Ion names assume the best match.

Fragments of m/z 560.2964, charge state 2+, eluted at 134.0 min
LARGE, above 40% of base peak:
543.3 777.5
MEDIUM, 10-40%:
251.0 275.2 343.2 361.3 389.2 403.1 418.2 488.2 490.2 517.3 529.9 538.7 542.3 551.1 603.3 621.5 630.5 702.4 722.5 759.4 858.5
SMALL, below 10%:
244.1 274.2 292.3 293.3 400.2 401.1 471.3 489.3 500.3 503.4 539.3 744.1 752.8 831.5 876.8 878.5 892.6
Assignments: 418.2 y3 +ENR; 517.3 y4 +V; 630.5 y5 +L; 777.5 y6 +F; 389.2 y6++; 892.6 y7 +D; 503.4 y8++ +I; 343.2 b3 +(carb)-AID; 490.2 b4 +F; 603.3 b5 +L; 702.4 b6 +V; 831.5 b7 +E; 400.2 y3-H2O; 500.3 y4-NH3; 551.1 precursor-H2O++
Peptide: (carb)-AIDFLVENR
Est. probability: 0.90
Modified residues: carbamylation on the N-terminus
Molecular formula: C49H78N14O16
Calculated mass: 1118.5720 Da
Error: +5.6 ppm
Share of listed intensity explained: 41%
Bonds covered: 7 of 8
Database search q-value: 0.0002
From protein: Trigger factor (tig, P80698)
Taxon: Bacillus subtilis
Measured neutral mass: 1118.578 Da

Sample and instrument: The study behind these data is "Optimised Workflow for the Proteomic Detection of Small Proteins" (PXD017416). Species: Bacillus subtilis subsp. subtilis str. 168. Experimental condition: strain: 168 trp+; material: cells; extract: Lys-C digest; method: LTQ Orbitrap Elite, CID. Which fragmentation method? CID. Expect fragment mass errors of up to 0.5 m/z.